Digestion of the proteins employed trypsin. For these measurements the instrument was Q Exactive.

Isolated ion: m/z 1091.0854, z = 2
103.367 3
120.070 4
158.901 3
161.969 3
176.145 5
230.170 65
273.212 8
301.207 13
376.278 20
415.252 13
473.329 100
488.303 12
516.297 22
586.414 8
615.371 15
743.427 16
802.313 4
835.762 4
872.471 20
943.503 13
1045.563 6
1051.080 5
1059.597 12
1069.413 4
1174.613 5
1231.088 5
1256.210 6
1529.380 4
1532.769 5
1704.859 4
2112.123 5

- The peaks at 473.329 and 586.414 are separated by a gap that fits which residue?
  gap=113.085; residue=leucine or isoleucine (L/I); residue mass=113.084

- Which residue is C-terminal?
  K, that is, lysine.

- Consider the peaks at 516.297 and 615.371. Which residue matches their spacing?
  Measured gap 99.074 versus residue mass 99.068: a match to valine (V).

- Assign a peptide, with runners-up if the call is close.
  [TMT6plex]-ANTVQEATFQM[Oxidation]ELPK[TMT6plex]
P(correct): 99%
Could also be: none

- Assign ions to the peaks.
  230.170: cleaved tag | 273.212: a1 | 301.207: b1 | 376.278: y1 | 415.252: b2 | 473.329: y2 | 488.303: a3 | 516.297: b3 | 586.414: y3 | 615.371: b4 | 743.427: b5 | 872.471: b6 | 943.503: b7 | 1174.613: b9-17

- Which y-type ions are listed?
  y1, y2 and y3.

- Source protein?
  Inter-alpha-trypsin inhibitor heavy chain H4 (ITIH4, Q14624), residues 61 to 75.